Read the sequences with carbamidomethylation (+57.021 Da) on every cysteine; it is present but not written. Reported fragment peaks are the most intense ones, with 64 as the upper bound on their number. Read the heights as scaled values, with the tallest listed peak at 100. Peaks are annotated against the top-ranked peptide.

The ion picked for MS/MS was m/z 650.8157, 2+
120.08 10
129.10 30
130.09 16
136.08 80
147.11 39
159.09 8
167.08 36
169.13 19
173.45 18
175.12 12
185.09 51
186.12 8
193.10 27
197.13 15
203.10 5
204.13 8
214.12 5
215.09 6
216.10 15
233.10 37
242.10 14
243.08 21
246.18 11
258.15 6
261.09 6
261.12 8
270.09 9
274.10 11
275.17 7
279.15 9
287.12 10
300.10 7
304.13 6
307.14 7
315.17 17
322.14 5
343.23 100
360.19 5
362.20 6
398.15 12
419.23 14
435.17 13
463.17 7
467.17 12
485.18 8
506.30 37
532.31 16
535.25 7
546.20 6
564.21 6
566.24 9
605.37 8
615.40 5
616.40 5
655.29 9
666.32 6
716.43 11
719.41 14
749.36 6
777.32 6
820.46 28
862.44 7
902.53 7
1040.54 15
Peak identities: 147.11 [y1 +K], 246.18 [y2 +V], 343.23 [y3 +P], 506.30 [y4 +Y], 605.37 [y5 +V], 719.41 [y6 +N], 820.46 [y7 +T], 1040.54 [y9 +GY], 261.09 [b2 +EM], 129.10 [y1-H2O], 130.09 [y1-NH3], 243.08 [b2-H2O], 300.10 [b3-H2O], 463.17 [b4-H2O], 564.21 [b5-H2O], 777.32 [b7-H2O], 233.10 [a2], 169.13 [internal-PV-CO], 186.12 [internal-NV-CO], 197.13 [internal-PV], 214.12 [internal-NV], 216.10 [internal-TN], 261.12 [internal-YP], 304.13 [internal-GYT-H2O], 315.17 [internal-TNV], 322.14 [internal-GYT], 360.19 [internal-VYP], 136.08 [imm. Y]
Best hit: EMGYTNVYPVK, 0.99
Chemical formula: C59H89N13O18S
Monoisotopic mass: 1299.6169 Da
Mass error: -0.1 ppm
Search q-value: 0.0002
Organism: Fusobacterium nucleatum
Neutral mass: 1299.617 Da
Stretches of unproven order: E1-M2, G3-Y4

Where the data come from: The sample was prepared from Fusobacterium nucleatum subsp. nucleatum ATCC 23726. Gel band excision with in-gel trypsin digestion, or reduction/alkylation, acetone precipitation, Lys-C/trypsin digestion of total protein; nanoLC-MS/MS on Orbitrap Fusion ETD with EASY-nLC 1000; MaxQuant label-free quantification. Sample details: strain: ATCC 23726; material: cells; genome: NZ_CP028109.1. The proteins underwent trypsin digestion. Measured on Orbitrap Fusion (HCD).